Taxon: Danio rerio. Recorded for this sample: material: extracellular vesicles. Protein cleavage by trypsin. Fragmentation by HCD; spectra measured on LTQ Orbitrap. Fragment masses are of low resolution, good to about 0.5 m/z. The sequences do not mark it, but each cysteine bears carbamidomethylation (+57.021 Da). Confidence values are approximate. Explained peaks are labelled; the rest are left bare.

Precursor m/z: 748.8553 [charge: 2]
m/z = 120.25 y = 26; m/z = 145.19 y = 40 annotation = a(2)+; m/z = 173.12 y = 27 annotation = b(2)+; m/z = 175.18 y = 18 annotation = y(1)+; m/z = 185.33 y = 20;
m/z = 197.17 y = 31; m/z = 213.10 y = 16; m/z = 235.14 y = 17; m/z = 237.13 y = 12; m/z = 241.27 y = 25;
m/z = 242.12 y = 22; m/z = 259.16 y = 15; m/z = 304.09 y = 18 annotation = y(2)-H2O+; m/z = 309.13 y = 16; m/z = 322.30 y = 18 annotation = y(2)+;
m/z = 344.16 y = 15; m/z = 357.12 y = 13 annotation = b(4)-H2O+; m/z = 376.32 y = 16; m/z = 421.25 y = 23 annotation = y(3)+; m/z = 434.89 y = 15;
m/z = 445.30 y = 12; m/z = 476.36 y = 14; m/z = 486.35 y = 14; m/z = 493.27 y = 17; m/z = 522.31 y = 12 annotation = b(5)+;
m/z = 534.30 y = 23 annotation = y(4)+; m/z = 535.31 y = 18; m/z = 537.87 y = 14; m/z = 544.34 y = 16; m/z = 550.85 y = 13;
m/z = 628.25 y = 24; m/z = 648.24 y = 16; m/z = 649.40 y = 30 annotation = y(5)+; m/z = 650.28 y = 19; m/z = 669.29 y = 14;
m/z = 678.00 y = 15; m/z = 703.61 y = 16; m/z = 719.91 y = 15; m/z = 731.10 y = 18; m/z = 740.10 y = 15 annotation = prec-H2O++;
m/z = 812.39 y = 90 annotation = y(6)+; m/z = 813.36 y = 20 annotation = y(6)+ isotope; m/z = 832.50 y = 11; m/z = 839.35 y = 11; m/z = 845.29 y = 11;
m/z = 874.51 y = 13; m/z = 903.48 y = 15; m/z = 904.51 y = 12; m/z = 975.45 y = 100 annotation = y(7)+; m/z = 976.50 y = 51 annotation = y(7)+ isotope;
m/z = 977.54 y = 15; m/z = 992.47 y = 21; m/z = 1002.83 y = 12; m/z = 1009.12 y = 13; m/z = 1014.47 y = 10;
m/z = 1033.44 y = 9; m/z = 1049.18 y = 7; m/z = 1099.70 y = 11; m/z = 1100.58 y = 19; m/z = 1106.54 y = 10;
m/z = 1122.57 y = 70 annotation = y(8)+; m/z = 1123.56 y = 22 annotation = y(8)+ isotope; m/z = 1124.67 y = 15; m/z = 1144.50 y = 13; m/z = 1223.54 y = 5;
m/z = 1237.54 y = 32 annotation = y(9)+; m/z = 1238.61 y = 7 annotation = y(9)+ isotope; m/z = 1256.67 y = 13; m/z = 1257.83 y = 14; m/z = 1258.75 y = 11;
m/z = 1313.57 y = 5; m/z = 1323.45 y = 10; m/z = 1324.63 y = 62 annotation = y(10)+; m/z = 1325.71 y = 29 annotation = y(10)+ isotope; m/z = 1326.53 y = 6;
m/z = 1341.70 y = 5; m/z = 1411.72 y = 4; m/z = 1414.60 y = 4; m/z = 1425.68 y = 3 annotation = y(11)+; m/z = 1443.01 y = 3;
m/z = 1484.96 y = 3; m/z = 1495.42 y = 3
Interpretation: ATSDFYYDIVFR (99%)
Chemical formula: C71H97N15O21
Calculated mass: 1495.6983 Da
Error: -1.5 ppm
Share of listed intensity explained: 47%
Backbone bonds with an ion: 11 of 11
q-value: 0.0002
Protein: Selenoprotein N (selenon, Q3Y4E2)
Protein's organism: Danio rerio